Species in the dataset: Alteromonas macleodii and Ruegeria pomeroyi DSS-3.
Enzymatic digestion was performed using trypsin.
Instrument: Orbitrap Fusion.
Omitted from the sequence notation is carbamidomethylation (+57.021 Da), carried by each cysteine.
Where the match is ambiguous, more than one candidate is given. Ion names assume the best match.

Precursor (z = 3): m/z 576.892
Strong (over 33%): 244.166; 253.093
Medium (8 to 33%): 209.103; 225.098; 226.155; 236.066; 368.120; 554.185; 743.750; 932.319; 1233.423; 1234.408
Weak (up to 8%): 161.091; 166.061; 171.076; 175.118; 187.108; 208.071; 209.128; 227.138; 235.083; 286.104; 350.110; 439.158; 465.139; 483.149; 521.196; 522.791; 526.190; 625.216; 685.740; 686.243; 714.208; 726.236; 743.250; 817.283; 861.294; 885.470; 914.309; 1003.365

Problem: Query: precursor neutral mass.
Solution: 1727.654 Da, from (m/z − 1.00728) × 3.

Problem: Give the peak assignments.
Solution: y2+ +PK = 244.17, b2+ +DH = 253.09, b3+ +D = 368.12, b4+ +D = 483.15, b5+ +A = 554.19, b6+ +C = 714.21, b7+ +F = 861.29, b8+ +A = 932.32, b12++ = 685.74, b13++ +D = 743.25, y2-H2O+ = 226.16, y2-NH3+ = 227.14, b2-H2O+ = 235.08, b3-H2O+ = 350.11, b4-H2O+ = 465.14, b8-H2O+ = 914.31, b9-H2O++ = 526.19, a2+ = 225.10, internal AH = 209.10, internal HDDA = 439.16, b12++ isotope = 686.24

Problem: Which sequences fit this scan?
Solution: DHDDACFAHADDDPK
Confidence: high

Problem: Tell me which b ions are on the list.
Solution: b2, b3, b4, b5, b6, b7, b8, b12 and b13.

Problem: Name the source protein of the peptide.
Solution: Ribonuclease R (rnr, Q5LN82, Ruegeria pomeroyi), residues 267 to 281.

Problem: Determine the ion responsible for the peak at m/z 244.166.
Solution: The peak at m/z 244.166 is y2+: the last 2 residues (PK), charge 1+.